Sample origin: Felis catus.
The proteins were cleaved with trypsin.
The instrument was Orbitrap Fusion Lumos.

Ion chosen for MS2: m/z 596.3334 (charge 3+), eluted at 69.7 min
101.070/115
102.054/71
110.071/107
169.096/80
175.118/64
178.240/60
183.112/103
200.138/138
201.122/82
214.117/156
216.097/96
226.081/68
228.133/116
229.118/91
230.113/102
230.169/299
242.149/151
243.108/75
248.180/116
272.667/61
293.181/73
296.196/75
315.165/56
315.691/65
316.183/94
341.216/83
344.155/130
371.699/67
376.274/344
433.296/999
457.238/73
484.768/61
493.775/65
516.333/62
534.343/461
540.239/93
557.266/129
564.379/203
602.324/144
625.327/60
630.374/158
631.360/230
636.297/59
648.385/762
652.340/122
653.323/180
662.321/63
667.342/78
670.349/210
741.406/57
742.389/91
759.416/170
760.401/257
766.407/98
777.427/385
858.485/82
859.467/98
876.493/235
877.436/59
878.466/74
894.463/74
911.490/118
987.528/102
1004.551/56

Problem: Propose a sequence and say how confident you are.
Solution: {"VNTQNLLQVENTGK(+229.16)": "99%"}

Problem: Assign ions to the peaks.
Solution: imm Q = 101.070; imm E = 102.054; int(NL-CO) = 200.138; int(VE-CO) = 201.122; b2 = 214.117; int(NT) = 216.097; int(NL) = 228.133; int(VE) = 229.118; int(TQ) = 230.113; whole tag = 230.169; int(LQ) = 242.149; int(QN) = 243.108; b3 = 315.165; y4-H2O(2+) = 315.691; y4-NH3(2+) = 316.183; int(NLL) = 341.216; int(NTQ) = 344.155; y1 = 376.274; y2 = 433.296; int(TQNL) = 457.238; y7-H2O(2+) = 493.775; y3-H2O = 516.333; y3 = 534.343; b5-NH3 = 540.239; b5 = 557.266; y4-H2O = 630.374; y4-NH3 = 631.360; y4 = 648.385; b6-H2O = 652.340; b6-NH3 = 653.323; b6 = 670.349; y5-H2O = 759.416; y5-NH3 = 760.401; b7-NH3 = 766.407; y5 = 777.427; y6-H2O = 858.485; y6-NH3 = 859.467; y6 = 876.493; b8-NH3 = 894.463; b8 = 911.490; y7-NH3 = 987.528; y7 = 1004.551

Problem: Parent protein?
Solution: Phenazine biosynthesis like protein domain containing (PBLD, A0ABI7ZBV2), residues 179 to 192.

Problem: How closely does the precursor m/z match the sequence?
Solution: With a calculated m/z of 596.3335, the error comes to -0.2 ppm.

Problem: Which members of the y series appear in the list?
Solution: y1, y2, y3, y4, y5, y6 and y7.